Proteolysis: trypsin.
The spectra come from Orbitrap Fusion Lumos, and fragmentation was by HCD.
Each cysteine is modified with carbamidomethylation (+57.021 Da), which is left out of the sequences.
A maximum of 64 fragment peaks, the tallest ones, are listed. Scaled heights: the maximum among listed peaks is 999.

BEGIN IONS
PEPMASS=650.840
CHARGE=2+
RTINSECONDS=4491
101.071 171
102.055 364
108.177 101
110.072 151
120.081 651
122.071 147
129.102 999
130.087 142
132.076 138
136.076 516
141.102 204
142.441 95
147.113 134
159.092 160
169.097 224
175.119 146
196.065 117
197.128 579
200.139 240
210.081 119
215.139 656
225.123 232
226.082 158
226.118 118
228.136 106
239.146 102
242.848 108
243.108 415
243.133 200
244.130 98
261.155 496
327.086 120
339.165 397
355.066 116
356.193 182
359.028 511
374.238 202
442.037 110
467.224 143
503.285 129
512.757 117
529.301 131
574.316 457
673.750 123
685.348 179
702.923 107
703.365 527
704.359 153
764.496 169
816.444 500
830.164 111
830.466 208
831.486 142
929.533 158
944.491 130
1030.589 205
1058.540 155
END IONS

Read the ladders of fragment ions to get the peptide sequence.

The precursor appears at m/z 650.840 with charge 2+; its neutral mass is 1299.665 Da.

In the y series, reading runs from the C-terminus and begins at water plus a proton (19.018):
y1 147.113: +128.095 = K
y2 261.155: +114.042 = N
y3 374.238: +113.083 = L/I
y4 503.285: +129.047 = E
y5 574.316: +71.031 = A
y6 703.365: +129.049 = E
y7 816.444: +113.079 = L/I
y8 944.491: +128.047 = Q
y9 1058.540: +114.049 = N
MH+ minus the last y ion: 242.13 = maybe E + L/I, or K + N; order not shown

Putting the steps together: [242.13]NQLEAELNK. This is not a full sequence. I and L are not distinguished.

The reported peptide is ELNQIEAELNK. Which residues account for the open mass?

242.13 = EL (calculated 242.127)
The whole peptide comes to 1299.667 Da, against 1299.665 measured.

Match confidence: 0.99
Ions assigned: 101.071 -> Imm-Q, 102.055 -> a(1), 129.102 -> y(1)-H2O, 130.087 -> y(1)-NH3, 147.113 -> y(1), 215.139 -> a(2), 225.123 -> b(2)-H2O, 243.133 -> b(2), 244.130 -> y(2)-NH3, 261.155 -> y(2), 339.165 -> b(3)-H2O, 356.193 -> internal LNQ, 374.238 -> y(3), 467.224 -> b(4)-H2O, 503.285 -> y(4), 574.316 -> y(5), 685.348 -> y(6)-H2O, 703.365 -> y(6), 816.444 -> y(7), 944.491 -> y(8), 1058.540 -> y(9)